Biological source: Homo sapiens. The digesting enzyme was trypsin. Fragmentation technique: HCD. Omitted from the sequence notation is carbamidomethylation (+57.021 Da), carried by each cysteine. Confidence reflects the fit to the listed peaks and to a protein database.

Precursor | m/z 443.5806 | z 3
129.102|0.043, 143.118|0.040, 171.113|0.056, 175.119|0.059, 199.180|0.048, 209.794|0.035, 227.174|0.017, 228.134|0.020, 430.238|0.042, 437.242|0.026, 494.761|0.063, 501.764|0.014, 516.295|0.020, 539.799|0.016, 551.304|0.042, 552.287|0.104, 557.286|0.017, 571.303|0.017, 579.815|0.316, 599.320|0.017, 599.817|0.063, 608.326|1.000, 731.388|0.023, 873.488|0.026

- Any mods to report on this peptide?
  No reportable modification.

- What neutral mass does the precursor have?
  That works out to 1327.720 Da: (m/z − 1.00728) × 3.

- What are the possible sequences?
  LGGLERENATLR 0.99

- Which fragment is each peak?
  [(143.118, "a2"), (171.113, "b2"), (175.119, "y1"), (228.134, "b3"), (430.238, "y7++"), (494.761, "y8++"), (551.304, "y9++"), (571.303, "y10-NH3++"), (579.815, "y10++"), (599.320, "y11-H2O++"), (599.817, "y11-NH3++"), (608.326, "y11++")]

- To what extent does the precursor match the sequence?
  The m/z should be 443.5809 in theory, so the error is -0.6 ppm.